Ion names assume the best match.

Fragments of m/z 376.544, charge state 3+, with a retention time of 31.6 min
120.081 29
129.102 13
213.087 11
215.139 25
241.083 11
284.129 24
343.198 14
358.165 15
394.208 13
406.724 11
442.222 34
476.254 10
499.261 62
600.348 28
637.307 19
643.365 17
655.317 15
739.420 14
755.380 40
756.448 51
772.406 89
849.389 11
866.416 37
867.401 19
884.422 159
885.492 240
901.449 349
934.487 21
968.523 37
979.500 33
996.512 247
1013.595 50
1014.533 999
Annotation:
343.198 y3 +PNL
600.348 y5 +TR
756.448 y6 +R
885.492 y7 +E
1014.533 y8 +E
739.420 y6-NH3
499.261 y8-NH3++
979.500 b8-NH3
215.139 a2
Proposed sequence: IEERTRPNL (99%)
Mods: none
Calculated monoisotopic mass: 1126.6095 Da
Bond coverage: 5 of 8
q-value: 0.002
Protein's organism: Homo sapiens
Observed mass: 1126.610 Da

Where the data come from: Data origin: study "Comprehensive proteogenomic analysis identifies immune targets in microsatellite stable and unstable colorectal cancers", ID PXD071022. Sampled organism(s): Homo sapiens. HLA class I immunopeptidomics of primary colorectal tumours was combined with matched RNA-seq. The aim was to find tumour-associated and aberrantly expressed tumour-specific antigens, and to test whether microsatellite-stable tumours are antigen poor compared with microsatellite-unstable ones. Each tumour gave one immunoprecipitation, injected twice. Sample conditions: material: primary tumor tissue (colon); clinical group: colorectal adenocarcinoma; extract: HLA class I peptides (W6/32 immunoprecipitation). Protease treatment was omitted before the peptides were measured. The experiment used Orbitrap Ascend as its mass spectrometer.